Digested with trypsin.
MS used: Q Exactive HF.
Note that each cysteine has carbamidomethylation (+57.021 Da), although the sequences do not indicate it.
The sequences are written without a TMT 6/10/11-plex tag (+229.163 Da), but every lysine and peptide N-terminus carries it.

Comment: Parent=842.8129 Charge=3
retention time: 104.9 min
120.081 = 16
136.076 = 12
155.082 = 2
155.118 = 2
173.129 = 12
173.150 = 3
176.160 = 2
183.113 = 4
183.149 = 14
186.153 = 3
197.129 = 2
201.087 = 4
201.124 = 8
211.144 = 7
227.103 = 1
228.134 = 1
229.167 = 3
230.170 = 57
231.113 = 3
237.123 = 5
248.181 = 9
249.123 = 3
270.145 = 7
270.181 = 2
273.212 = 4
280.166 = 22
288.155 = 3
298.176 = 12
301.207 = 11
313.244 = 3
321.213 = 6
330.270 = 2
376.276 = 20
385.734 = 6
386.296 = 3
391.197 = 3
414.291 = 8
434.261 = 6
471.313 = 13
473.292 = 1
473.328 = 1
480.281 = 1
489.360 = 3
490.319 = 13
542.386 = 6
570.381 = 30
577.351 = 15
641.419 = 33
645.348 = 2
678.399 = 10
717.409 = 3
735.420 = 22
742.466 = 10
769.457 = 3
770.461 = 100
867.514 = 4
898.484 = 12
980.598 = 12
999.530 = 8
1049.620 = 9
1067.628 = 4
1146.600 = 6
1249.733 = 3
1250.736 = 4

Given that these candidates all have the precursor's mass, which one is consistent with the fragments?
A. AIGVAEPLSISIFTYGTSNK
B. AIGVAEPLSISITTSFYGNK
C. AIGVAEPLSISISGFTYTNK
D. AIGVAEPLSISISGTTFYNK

Choice A (AIGVAEPLSISIFTYGTSNK). How many b and y ions match? 17 for A, 12 for B, 12 for C and 12 for D.

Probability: 0.99
Fragment assignments: [(120.081, "imm. F"), (136.076, "imm. Y"), (173.129, "internal LS-CO"), (183.113, "internal LS-H2O"), (183.149, "internal PL-CO"), (201.087, "internal AE"), (201.124, "internal LS"), (211.144, "internal PL"), (227.103, "internal EP"), (228.134, "internal GVA"), (230.170, "whole tag"), (231.113, "internal FT-H2O"), (249.123, "internal FT"), (270.145, "internal SIS-H2O"), (270.181, "internal IGV"), (273.212, "a1"), (280.166, "internal PLS-H2O"), (288.155, "internal SIS"), (298.176, "internal PLS"), (301.207, "b1"), (376.276, "y1"), (386.296, "a2"), (414.291, "b2"), (471.313, "b3"), (473.292, "y2-NH3"), (490.319, "y2"), (542.386, "a4"), (570.381, "b4"), (577.351, "y3"), (641.419, "b5"), (678.399, "y4"), (717.409, "y5-H2O"), (735.420, "y5"), (742.466, "a6"), (770.461, "b6"), (867.514, "b7"), (898.484, "y6"), (980.598, "b8"), (999.530, "y7"), (1049.620, "b9-H2O"), (1067.628, "b9"), (1146.600, "y8"), (1249.733, "b11-H2O"), (1250.736, "b11-H2O isotope")]